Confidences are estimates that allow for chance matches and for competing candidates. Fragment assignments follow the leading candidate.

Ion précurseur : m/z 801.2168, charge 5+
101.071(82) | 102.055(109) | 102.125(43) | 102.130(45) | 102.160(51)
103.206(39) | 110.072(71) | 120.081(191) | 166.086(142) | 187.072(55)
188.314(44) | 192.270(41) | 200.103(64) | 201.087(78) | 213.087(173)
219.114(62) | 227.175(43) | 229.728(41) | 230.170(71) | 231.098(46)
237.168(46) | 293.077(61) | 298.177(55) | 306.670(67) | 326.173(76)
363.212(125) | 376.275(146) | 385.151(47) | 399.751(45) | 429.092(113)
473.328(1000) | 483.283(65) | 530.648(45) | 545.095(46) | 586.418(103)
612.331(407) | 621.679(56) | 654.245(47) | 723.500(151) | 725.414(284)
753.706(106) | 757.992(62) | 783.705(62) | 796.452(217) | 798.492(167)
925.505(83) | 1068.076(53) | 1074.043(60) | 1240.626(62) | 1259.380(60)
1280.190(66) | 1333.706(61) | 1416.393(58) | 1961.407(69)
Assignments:
m/z 473.328: y2
m/z 612.331: b6
m/z 725.414: b7
m/z 796.452: b8
m/z 120.081: imm F
m/z 213.087: int. PD
m/z 798.492: y5
m/z 376.275: y1
m/z 102.055: imm E
m/z 586.418: y3
m/z 925.505: b9
m/z 101.071: imm Q
m/z 201.087: int. AE
m/z 326.173: int. PDI
m/z 110.072: imm H
m/z 230.170: cleaved tag
m/z 200.103: int. AQ
m/z 219.114: int. AF
m/z 187.072: int. EG
m/z 237.168: y2++
m/z 399.751: y5++
m/z 227.175: int. LI
Peptide: [TMT6plex]-GGPGGGLAEEGELIEVVHLNVDDAQAFADNPDIPK[TMT6plex]
Confidence: 0.60
Measured neutral mass: 4001.048 Da

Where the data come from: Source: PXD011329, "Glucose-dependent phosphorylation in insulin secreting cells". Origin (species): Rattus norvegicus. Sample conditions: strain: INS-1E; material: cell lysate; medium: Krebs-Ringer bicarbonate HEPES buffer; multiplexed conditions: high glucose 16.7 mM and low glucose 2.5 mM at 5, 30 and 60 min. Cleavage enzyme: trypsin. MS instrument: LTQ Orbitrap Elite.